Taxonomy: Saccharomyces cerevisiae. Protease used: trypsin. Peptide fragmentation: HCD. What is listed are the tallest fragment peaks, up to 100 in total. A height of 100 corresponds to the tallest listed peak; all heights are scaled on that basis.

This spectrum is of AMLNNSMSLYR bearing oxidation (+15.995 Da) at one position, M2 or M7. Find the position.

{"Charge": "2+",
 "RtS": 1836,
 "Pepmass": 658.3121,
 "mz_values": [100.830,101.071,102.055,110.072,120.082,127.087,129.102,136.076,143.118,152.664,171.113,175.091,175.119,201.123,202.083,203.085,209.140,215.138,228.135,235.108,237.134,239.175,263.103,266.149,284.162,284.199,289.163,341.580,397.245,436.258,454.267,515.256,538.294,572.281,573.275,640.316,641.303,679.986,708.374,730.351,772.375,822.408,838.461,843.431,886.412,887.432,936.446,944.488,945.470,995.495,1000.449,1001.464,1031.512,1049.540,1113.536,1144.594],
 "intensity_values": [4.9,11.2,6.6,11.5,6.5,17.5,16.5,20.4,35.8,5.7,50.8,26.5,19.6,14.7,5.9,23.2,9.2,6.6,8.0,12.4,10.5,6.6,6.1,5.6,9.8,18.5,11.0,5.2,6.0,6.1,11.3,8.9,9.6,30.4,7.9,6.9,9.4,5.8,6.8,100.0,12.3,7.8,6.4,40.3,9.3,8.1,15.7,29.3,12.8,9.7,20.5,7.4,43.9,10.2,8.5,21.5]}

M7 is the site: AMLNNSM(ox)SLYR. Supporting ion data: b2+ at 203.085, y6+ at 772.375 and y8+ at 1000.449. Fit: M7, not M2.

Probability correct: 99%
Peak annotations: 136.076 [immonium Y], 175.091 [a2+], 175.119 [y1+], 203.085 [b2+], 538.294 [y4+], 772.375 [y6+], 822.408 [y7-CH4SO+], 886.412 [y7+], 1000.449 [y8+], 1049.540 [y9-CH4SO+], 1113.536 [y9+]